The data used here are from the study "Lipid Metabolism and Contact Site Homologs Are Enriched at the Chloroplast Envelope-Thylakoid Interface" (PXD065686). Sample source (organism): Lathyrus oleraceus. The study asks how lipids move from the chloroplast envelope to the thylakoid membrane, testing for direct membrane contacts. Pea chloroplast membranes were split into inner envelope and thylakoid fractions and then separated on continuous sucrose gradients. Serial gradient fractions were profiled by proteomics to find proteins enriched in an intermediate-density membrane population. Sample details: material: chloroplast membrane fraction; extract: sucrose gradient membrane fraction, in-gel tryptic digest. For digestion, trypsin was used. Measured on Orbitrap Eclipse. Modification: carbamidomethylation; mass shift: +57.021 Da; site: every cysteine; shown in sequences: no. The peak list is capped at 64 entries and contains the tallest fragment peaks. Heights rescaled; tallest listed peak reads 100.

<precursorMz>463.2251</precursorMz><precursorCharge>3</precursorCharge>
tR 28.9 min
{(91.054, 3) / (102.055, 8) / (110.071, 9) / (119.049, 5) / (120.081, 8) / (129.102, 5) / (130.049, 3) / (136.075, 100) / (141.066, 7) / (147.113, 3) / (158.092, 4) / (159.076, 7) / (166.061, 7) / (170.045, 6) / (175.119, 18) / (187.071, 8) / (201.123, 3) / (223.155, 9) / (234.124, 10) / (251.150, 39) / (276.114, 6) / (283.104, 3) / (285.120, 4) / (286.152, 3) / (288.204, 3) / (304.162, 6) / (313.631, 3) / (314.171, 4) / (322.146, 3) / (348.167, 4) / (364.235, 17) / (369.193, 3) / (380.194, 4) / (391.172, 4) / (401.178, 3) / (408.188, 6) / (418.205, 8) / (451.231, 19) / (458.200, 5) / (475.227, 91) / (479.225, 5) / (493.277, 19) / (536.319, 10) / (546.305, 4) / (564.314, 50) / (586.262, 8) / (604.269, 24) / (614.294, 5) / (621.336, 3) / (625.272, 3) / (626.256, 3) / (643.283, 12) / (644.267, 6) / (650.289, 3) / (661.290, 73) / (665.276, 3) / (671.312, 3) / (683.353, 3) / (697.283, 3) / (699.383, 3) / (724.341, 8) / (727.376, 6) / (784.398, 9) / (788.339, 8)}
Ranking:
1. IHIEAYGEGNER (0.99)
Modified residues: none
Calculated monoisotopic mass: 1386.6528 Da
Precursor error: +0.5 ppm
Bonds covered: 10 of 11
Order taken from the database: I1-H2
Peaks accounted for:
imm E	102.055
imm H	110.071
imm Y	136.075
y1-NH3	158.092
internal-GE-CO	159.076
y1	175.119
internal-GE	187.071
a2	223.155
b2	251.150
y2-H2O	286.152
y2	304.162
internal-IEA	314.171
y6-H2O++	322.146
b3	364.235
internal-HIE	380.194
y3-NH3	401.178
y3	418.205
internal-HIEA	451.231
y4-NH3	458.200
y4	475.227
b4	493.277
a5	536.319
b5-H2O	546.305
b5	564.314
y5-H2O	586.262
y5	604.269
y6-H2O	643.283
y6-NH3	644.267
y6	661.290
a6	699.383
b6	727.376
b7	784.398